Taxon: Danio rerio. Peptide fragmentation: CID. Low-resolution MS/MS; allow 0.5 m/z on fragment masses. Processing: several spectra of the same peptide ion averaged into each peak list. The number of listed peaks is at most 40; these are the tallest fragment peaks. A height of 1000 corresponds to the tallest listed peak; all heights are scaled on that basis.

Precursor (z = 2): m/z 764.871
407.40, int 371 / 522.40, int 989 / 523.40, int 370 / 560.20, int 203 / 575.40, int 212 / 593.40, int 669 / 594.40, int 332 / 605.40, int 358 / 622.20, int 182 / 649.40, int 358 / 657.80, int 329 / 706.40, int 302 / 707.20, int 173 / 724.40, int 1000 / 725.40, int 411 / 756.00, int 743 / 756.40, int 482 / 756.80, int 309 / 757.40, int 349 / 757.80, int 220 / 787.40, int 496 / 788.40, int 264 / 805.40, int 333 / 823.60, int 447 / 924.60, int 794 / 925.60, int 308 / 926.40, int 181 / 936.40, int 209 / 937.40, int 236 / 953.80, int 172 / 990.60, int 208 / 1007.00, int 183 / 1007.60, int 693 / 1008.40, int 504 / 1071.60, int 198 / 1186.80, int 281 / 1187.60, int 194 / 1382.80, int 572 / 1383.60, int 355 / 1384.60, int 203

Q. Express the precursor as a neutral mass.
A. Result 1527.727 Da; calc: (m/z − 1.00728) × 2.

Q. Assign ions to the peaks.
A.
mz,ion
407.40,y3+ +FIK
522.40,y4+ +D
593.40,y5+ +A
724.40,y6+ +M
823.60,y7+ +V
924.60,y8+ +T
1071.60,y9+ +F
1186.80,y10+ +D
605.40,b5+
706.40,b6+ +T
805.40,b7+ +V
936.40,b8+ +M
1007.60,b9+ +A
1382.80,b12+ +DFI
575.40,y5-H2O+
990.60,b9-NH3+
756.00,precursor-H2O++
523.40,y4+ isotope
594.40,y5+ isotope
725.40,y6+ isotope
925.60,y8+ isotope
1008.40,b9+ isotope

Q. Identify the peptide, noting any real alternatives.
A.
1. DVQDFTVMADFIK 99%

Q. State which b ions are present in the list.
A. b5, b6, b7, b8, b9 and b12.

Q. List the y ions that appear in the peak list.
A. y3, y4, y5, y6, y7, y8, y9 and y10.

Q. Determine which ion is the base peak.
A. The peak at m/z 724.40 is assigned to y6+, which represents the last 6 residues (MADFIK), charge 1+.

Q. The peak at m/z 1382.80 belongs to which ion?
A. Ion b12+ is the peak at m/z 1382.80: the first 12 residues (DVQDFTVMADFI), charge 1+.